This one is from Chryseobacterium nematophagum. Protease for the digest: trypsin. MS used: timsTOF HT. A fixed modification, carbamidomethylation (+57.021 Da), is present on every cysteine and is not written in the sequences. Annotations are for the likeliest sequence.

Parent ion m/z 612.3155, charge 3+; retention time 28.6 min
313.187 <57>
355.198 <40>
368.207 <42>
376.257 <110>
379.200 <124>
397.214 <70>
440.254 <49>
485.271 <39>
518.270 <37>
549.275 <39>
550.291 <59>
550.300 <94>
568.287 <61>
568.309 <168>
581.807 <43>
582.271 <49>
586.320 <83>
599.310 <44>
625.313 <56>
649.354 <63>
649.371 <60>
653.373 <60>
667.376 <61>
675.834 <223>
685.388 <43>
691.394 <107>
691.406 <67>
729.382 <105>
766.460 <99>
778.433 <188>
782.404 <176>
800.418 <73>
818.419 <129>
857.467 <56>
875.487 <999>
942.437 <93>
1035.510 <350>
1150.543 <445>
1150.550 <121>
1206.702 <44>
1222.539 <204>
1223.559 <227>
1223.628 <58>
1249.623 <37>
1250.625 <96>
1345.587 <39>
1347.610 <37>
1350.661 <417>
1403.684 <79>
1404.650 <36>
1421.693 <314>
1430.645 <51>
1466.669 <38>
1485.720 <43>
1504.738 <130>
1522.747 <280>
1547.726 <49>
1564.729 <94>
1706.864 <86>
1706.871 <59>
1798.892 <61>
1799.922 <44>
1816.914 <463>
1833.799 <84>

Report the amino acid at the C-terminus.
Lysine (K)

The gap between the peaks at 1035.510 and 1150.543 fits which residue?
The match is aspartate (D): gap 115.033, residue mass 115.027.

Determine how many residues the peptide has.
The peptide is 17 residues long.

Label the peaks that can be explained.
376.257 -> y3; 691.394 -> y6; 778.433 -> y7; 875.487 -> y8; 1035.510 -> y9; 1150.543 -> y10; 1249.623 -> y11; 625.313 -> y11++; 1350.661 -> y12; 675.834 -> y12++; 1421.693 -> y13; 1522.747 -> y14; 818.419 -> y15++; 1706.864 -> y16; 313.187 -> b3; 485.271 -> b5; 586.320 -> b6; 685.388 -> b7; 800.418 -> b8; 857.467 -> y8-H2O; 1403.684 -> y13-H2O; 1504.738 -> y14-H2O; 397.214 -> b4-NH3; 568.309 -> b6-H2O; 667.376 -> b7-H2O; 782.404 -> b8-H2O; 942.437 -> b9-H2O

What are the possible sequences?
QAITATVDCPSSDITKK
Reliability: 0.99

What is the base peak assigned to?
The signal at m/z 875.487 corresponds to y8, namely the last 8 residues (PSSDITKK), charge 1+.

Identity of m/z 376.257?
The annotation at m/z 376.257 is y3, which stands for the last 3 residues (TKK), charge 1+.

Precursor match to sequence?
The theoretical value, m/z 612.3120, yields a relative error of +5.7 ppm.